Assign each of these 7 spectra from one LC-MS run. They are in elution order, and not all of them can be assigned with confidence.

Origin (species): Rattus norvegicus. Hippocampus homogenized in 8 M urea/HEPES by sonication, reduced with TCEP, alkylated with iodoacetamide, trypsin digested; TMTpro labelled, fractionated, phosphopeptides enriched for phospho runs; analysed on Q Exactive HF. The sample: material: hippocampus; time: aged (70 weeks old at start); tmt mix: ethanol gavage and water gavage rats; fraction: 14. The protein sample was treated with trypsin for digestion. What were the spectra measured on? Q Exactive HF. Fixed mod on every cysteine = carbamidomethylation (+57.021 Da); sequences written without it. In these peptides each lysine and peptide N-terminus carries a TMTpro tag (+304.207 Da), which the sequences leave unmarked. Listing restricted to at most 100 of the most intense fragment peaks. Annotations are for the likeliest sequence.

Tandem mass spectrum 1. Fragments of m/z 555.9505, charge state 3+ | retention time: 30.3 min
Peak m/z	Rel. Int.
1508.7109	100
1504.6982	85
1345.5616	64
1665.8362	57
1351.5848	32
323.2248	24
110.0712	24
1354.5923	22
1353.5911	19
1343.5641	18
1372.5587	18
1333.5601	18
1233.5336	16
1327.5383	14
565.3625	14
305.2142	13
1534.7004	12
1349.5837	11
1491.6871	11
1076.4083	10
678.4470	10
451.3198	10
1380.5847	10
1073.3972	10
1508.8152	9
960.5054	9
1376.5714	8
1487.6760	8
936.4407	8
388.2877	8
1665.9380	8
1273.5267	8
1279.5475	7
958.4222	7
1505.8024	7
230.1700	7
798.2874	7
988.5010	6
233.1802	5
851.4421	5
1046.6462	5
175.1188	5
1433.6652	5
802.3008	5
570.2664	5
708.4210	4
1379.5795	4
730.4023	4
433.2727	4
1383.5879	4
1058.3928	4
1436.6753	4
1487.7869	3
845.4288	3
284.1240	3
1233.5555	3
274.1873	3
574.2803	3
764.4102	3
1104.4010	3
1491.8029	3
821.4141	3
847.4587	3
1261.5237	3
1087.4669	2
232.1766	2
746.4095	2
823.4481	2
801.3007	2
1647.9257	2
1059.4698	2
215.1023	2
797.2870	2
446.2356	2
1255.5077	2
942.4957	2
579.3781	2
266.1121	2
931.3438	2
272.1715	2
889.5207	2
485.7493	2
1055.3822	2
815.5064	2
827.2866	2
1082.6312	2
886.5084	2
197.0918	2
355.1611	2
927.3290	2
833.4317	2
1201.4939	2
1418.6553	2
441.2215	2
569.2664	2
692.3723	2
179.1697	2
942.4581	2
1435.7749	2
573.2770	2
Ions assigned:
m/z 451.3198: y1 +K
m/z 579.3781: y2 +Q
m/z 708.4210: y3 +E
m/z 845.4288: y4 +D[+21.9819]
m/z 433.2727: b1 +Q
m/z 692.3723: b3 +MQ
m/z 821.4141: b4 +E
m/z 958.4222: b5 +D[+21.9819]
m/z 1087.4669: b6 +E
m/z 1059.4698: a6
m/z 1665.8362: precursor
m/z 305.2142: whole tag
ID: QMQEDEQK with a sodium ion in place of a proton (+21.982 Da); the site is not settled
ID confidence: 0.40

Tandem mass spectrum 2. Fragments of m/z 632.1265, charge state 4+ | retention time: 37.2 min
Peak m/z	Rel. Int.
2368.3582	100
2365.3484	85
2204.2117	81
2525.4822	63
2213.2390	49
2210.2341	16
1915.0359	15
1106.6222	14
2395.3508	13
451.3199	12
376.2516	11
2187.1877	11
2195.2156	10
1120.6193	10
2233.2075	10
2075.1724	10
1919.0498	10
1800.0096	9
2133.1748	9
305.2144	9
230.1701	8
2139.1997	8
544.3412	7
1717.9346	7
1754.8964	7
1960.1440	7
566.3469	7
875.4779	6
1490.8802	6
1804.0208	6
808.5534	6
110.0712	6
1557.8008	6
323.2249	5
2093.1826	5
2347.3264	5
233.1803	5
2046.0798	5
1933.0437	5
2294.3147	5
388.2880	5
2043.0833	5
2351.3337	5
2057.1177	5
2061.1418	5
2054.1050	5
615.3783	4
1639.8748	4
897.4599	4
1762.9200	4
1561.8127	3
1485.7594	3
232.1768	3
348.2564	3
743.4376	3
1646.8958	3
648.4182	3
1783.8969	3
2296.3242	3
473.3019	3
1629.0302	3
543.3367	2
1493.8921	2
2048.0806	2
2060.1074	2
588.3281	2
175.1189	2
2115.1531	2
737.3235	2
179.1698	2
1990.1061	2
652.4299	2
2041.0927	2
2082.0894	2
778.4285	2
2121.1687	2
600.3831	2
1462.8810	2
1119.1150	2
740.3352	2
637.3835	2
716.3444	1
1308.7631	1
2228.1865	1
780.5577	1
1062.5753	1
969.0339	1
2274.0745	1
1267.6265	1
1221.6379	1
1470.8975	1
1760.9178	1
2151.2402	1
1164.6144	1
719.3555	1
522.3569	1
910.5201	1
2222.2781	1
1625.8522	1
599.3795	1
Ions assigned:
m/z 451.3199: y1 +K
m/z 566.3469: y2 +D
m/z 897.4599: y5 +PPD[+21.9819]
m/z 1717.9346: y9
m/z 376.2516: b1 +A
m/z 808.5534: b2 +K
m/z 1629.0302: b6
m/z 1960.1440: b9 +PPD[+21.9819]
m/z 2075.1724: b10 +D
m/z 348.2564: a1
m/z 780.5577: a2
m/z 2525.4822: precursor
m/z 305.2144: whole tag
ID: AKPQYKPPDDK with a sodium ion in place of a proton (+21.982 Da); the site is not settled
ID confidence: 0.40

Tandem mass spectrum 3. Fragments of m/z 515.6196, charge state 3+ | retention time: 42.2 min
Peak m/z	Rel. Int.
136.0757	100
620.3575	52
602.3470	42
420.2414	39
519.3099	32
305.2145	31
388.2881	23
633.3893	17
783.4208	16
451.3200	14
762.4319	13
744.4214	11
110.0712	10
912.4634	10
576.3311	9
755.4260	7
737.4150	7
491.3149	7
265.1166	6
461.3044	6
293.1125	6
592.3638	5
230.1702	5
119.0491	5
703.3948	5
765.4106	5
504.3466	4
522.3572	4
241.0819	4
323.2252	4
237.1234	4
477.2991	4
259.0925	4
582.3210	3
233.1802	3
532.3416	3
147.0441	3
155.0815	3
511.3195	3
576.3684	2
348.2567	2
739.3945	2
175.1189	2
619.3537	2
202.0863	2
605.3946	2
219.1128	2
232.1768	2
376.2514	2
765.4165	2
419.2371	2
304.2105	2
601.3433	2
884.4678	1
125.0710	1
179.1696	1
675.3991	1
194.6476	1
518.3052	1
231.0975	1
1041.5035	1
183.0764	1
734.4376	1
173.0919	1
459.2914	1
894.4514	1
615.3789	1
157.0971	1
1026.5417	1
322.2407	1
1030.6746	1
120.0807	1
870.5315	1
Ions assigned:
m/z 451.3200: y1 +K
m/z 522.3572: y2 +A
m/z 633.3893: y3 +E[-18.0106]
m/z 762.4319: y4 +E
m/z 1026.5417: y6 +TY
m/z 420.2414: b1 +D
m/z 519.3099: b2 +V
m/z 620.3575: b3 +T
m/z 783.4208: b4 +Y
m/z 912.4634: b5 +E
m/z 504.3466: y2-18
m/z 615.3789: y3-18
m/z 744.4214: y4-18
m/z 602.3470: b3-18
m/z 765.4106: b4-18
m/z 894.4514: b5-18
m/z 491.3149: a2
m/z 592.3638: a3
m/z 755.4260: a4
m/z 884.4678: a5
m/z 155.0815: E[-18.0106]A-28 internal
m/z 183.0764: E[-18.0106]A internal
m/z 237.1234: TY-28 internal
m/z 241.0819: EE[-18.0106] internal
m/z 265.1166: TY internal
m/z 293.1125: YE internal
m/z 136.0757: imm Y
m/z 305.2145: whole tag
ID: DVTYEE[-18.0106]AK
ID confidence: 0.85
Order taken from the database: none

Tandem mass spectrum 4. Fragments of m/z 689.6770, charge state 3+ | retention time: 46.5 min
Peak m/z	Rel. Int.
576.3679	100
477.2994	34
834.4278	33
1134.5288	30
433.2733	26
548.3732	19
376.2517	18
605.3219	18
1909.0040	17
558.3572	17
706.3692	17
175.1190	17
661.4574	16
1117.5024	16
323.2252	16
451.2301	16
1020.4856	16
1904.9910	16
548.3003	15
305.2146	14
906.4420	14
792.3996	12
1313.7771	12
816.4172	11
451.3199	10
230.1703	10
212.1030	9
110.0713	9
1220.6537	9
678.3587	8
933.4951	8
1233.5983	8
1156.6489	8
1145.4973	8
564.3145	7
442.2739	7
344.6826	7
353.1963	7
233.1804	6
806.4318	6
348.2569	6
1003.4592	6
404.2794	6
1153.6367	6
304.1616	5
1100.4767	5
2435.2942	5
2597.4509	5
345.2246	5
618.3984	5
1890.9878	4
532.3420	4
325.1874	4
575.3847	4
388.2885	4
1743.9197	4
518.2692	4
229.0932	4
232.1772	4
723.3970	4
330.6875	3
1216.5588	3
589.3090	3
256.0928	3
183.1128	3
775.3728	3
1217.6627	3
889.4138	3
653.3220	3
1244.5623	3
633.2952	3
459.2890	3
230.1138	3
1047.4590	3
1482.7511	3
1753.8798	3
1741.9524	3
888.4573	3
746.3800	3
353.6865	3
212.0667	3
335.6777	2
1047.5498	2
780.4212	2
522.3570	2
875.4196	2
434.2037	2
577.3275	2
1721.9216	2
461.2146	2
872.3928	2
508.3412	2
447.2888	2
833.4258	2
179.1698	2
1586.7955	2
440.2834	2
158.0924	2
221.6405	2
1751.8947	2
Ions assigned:
m/z 175.1190: y1 +R
m/z 304.1616: y2 +E
m/z 451.2301: y3 +F
m/z 564.3145: y4 +I
m/z 678.3587: y5 +N
m/z 792.3996: y6 +N
m/z 906.4420: y7 +N
m/z 1020.4856: y8 +N
m/z 1134.5288: y9 +N
m/z 1233.5983: y10 +V
m/z 433.2733: b1 +Q
m/z 548.3003: b2 +N[+0.9840]
m/z 605.3219: b3 +G
m/z 706.3692: b4 +T
m/z 834.4278: b5 +Q
m/z 933.4951: b6 +V
m/z 158.0924: y1-17
m/z 434.2037: y3-17
m/z 775.3728: y6-17
m/z 889.4138: y7-17
m/z 1003.4592: y8-17
m/z 1117.5024: y9-17
m/z 816.4172: b5-18
m/z 577.3275: a3
m/z 806.4318: a5
m/z 305.2146: whole tag
ID: QN[+0.9840]GTQVNNNNNIFER
ID confidence: 0.99
Order taken from the database: none

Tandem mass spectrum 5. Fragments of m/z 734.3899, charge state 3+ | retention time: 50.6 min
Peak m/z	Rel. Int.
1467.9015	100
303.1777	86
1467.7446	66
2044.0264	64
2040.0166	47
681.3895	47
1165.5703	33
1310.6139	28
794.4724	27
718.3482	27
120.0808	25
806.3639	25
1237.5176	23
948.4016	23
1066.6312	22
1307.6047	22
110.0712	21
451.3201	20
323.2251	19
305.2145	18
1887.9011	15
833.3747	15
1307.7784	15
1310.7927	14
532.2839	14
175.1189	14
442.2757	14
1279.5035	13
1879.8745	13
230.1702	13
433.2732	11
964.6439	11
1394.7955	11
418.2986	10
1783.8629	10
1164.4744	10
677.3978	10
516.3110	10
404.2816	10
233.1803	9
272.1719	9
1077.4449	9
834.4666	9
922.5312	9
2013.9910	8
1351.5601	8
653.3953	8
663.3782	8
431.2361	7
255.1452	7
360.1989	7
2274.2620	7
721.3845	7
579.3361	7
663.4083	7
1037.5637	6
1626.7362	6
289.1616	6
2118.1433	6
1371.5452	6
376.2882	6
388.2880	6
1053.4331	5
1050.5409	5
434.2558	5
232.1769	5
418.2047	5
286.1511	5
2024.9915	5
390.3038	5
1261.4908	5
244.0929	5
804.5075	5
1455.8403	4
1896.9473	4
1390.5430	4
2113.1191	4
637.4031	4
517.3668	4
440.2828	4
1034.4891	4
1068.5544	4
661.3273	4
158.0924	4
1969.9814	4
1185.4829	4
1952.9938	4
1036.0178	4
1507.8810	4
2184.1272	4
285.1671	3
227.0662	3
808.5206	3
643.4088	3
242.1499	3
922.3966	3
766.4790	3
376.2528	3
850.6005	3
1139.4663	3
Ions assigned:
m/z 175.1189: y1 +R
m/z 272.1719: y2 +P
m/z 806.3639: y6
m/z 1139.4663: y9 +SMD
m/z 418.2986: b1 +I
m/z 850.6005: b2 +K
m/z 964.6439: b3 +N
m/z 1394.7955: b7
m/z 1507.8810: b8 +L
m/z 834.4666: b9^2 +C
m/z 158.0924: y1-17
m/z 255.1452: y2-17
m/z 390.3038: a1
m/z 305.2145: whole tag
ID: IKNPSMDLCTCPR picked at isotope +1
ID confidence: 0.90
Order taken from the database: S5-D7, T10-C11

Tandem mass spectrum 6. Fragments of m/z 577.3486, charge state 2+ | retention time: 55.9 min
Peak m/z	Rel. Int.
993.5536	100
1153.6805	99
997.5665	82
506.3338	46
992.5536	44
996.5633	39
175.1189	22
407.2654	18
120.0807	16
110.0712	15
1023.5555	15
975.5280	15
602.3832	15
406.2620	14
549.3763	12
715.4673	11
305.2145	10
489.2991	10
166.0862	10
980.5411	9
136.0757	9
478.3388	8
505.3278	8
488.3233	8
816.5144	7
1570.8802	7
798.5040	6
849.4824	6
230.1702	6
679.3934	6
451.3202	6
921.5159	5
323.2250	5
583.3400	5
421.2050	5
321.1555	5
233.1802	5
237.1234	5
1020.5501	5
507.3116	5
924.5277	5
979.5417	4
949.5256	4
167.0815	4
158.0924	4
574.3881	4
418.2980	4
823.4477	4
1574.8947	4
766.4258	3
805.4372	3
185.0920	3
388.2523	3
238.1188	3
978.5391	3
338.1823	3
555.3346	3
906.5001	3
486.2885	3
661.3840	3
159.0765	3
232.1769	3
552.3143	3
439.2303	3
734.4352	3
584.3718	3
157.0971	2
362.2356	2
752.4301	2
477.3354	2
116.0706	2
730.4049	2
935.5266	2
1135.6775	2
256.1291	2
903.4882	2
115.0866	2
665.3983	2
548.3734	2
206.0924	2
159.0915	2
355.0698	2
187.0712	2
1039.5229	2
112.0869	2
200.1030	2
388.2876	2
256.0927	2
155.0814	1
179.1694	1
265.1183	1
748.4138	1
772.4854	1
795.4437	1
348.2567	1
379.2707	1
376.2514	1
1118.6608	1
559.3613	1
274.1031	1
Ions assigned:
m/z 175.1189: y1 +R
m/z 338.1823: y2 +Y
m/z 439.2303: y3 +T
m/z 552.3143: y4 +L
m/z 665.3983: y5 +I
m/z 752.4301: y6 +S
m/z 489.2991: b2 +PS
m/z 602.3832: b3 +I
m/z 715.4673: b4 +L
m/z 816.5144: b5 +T
m/z 158.0924: y1-17
m/z 321.1555: y2-17
m/z 584.3718: b3-18
m/z 798.5040: b5-18
m/z 574.3881: a3
m/z 112.0869: imm R-17
m/z 136.0757: imm Y
m/z 305.2145: whole tag
ID: PSILTYR
ID confidence: 0.90
Order taken from the database: none

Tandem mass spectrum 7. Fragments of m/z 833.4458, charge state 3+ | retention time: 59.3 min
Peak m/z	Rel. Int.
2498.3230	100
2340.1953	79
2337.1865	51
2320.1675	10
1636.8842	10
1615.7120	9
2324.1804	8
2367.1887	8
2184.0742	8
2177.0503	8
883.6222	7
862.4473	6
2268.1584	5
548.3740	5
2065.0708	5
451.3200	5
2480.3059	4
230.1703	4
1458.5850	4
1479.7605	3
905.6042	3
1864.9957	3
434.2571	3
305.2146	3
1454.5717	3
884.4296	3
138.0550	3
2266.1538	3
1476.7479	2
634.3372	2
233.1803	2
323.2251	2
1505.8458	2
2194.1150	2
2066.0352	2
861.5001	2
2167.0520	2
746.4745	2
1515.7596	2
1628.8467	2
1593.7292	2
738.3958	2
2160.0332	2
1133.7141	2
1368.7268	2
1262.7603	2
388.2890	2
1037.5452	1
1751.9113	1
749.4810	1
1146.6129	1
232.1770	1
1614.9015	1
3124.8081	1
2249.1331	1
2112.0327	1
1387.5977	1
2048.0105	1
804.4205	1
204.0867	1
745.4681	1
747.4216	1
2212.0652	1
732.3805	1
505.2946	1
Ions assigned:
m/z 451.3200: y1 +K
m/z 883.6222: y2 +K
m/z 1133.7141: y4 +LD[+21.9819]
m/z 1262.7603: y5 +E
m/z 1505.8458: y7 +NE
m/z 1636.8842: y8 +M
m/z 1751.9113: y9 +D
m/z 1864.9957: y10 +L
m/z 2065.0708: y12 +AE
m/z 434.2571: b1 +E
m/z 505.2946: b2 +A
m/z 634.3372: b3 +E
m/z 747.4216: b4 +L
m/z 862.4473: b5 +D
m/z 1615.7120: b11
m/z 2048.0105: b12 +K
m/z 2498.3230: precursor
m/z 305.2146: whole tag
ID: EAELDMNEELDKK with a sodium ion in place of a proton (+21.982 Da); the site is not settled
ID confidence: 0.40